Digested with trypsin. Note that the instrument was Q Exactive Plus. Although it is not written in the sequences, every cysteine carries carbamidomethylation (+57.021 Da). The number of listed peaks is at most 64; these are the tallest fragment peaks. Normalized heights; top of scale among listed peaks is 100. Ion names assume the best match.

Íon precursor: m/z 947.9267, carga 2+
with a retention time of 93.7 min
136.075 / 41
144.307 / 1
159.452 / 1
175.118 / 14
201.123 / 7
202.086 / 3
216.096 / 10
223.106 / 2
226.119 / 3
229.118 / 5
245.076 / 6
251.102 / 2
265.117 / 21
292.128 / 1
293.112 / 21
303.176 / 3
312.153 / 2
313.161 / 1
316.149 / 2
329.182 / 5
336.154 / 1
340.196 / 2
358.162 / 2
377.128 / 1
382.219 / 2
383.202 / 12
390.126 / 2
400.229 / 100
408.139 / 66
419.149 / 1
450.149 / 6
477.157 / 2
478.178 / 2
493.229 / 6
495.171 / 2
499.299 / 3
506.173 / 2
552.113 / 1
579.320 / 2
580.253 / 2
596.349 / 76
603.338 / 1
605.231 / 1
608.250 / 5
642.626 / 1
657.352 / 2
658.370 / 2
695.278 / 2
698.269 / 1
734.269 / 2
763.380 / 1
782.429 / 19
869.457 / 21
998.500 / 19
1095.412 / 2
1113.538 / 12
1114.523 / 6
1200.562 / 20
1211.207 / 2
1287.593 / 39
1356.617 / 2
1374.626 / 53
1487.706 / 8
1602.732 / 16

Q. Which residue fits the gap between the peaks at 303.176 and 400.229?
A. A difference of 97.053 is observed; it matches proline (P), residue mass 97.053.

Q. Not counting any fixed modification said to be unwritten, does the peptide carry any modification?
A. None to report.

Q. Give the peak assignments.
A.
175.118,y1 +R
303.176,y2 +Q
400.229,y3 +P
499.299,y4 +V
596.349,y5 +P
782.429,y6 +W
869.457,y7 +S
998.500,y8 +E
1113.538,y9 +D
1200.562,y10 +S
1287.593,y11 +S
1374.626,y12 +S
1487.706,y13 +L
1602.732,y14 +D
293.112,b2 +YE
408.139,b3 +D
608.250,b5 +LS
382.219,y3-H2O
383.202,y3-NH3
579.320,y5-NH3
1356.617,y12-H2O
390.126,b3-H2O
1095.412,b10-H2O
265.117,a2
201.123,internal-LS
226.119,internal-PQ
229.118,internal-DL
245.076,internal-ED
316.149,internal-DLS
358.162,internal-EDL
377.128,internal-SSSD
136.075,imm(Y)

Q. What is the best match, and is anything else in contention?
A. YEDLSSSDESWPVPQR
Confidence in the match: very high

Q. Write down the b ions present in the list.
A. b2, b3 and b5.

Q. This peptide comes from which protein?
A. Ankyrin repeat and SAM domain-containing protein 3 (Anks3, Q9CZK6), residues 239 to 254.

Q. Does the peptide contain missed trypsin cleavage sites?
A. The peptide contains none.

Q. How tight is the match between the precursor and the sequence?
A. m/z (calc) = 947.9263; error = +0.4 ppm.